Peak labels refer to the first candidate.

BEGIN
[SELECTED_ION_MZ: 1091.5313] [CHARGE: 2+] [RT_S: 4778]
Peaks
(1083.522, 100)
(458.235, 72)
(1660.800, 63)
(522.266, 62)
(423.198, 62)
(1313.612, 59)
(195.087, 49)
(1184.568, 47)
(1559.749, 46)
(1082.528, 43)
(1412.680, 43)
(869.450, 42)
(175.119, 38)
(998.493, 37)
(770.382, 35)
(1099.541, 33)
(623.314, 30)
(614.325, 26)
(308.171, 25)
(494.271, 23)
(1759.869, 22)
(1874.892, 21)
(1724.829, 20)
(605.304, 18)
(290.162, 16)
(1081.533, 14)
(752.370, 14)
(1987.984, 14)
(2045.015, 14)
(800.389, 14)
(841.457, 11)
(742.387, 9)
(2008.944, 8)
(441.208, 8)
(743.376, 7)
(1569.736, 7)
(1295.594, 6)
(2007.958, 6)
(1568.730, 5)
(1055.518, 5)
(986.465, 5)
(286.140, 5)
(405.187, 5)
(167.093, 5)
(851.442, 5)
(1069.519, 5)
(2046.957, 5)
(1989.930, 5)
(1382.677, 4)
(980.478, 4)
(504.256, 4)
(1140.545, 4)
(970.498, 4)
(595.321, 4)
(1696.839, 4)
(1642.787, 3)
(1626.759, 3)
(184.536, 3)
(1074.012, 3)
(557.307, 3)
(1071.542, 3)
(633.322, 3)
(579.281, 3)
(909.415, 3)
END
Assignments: 175.119 is y1 +R | 458.235 is y4 +PAD | 557.307 is y5 +V | 614.325 is y6 +G | 800.389 is y8 +GE | 986.465 is y9 +W | 1083.522 is y10 +P | 1184.568 is y11 +T | 1313.612 is y12 +E | 1412.680 is y13 +V | 1559.749 is y14 +F | 1660.800 is y15 +T | 1759.869 is y16 +V | 1874.892 is y17 +D | 1987.984 is y18 +L | 195.087 is b2 +HG | 308.171 is b3 +L | 423.198 is b4 +D | 522.266 is b5 +V | 623.314 is b6 +T | 770.382 is b7 +F | 869.450 is b8 +V | 998.493 is b9 +E | 1099.541 is b10 +T | 1382.677 is b12 +PW | 1568.730 is b14 +GE | 1724.829 is b16 +GV | 2007.958 is b19 +PAD | 441.208 is y4-NH3 | 1295.594 is y12-H2O | 1642.787 is y15-H2O | 290.162 is b3-H2O | 405.187 is b4-H2O | 504.256 is b5-H2O | 605.304 is b6-H2O | 752.370 is b7-H2O | 851.442 is b8-H2O | 980.478 is b9-H2O | 1081.533 is b10-H2O | 1989.930 is b19-H2O | 167.093 is a2 | 494.271 is a5 | 595.321 is a6 | 742.387 is a7 | 841.457 is a8 | 970.498 is a9 | 1071.542 is a10 | 1696.839 is a16 | 1082.528 is parent-H2O(2+) | 286.140 is internal-GLD | 1569.736 is b14 M+1
Proposed sequence: HGLDVTFVETPWGEGVPADR (confidence 99%)
PTMs: none
Molecular formula: C98H144N26O31
Calculated mass: 2181.0491 Da
Explained intensity: 95%
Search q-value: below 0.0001
Order not fixed by the main ion series: H1-G2, G13-E14, P17-D19

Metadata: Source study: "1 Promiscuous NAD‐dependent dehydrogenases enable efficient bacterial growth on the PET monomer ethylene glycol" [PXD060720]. Sample organism: Paracoccus denitrificans SD1. Peptides were produced with trypsin as the protease. Fragmentation: HCD; instrument: Orbitrap Exploris 480.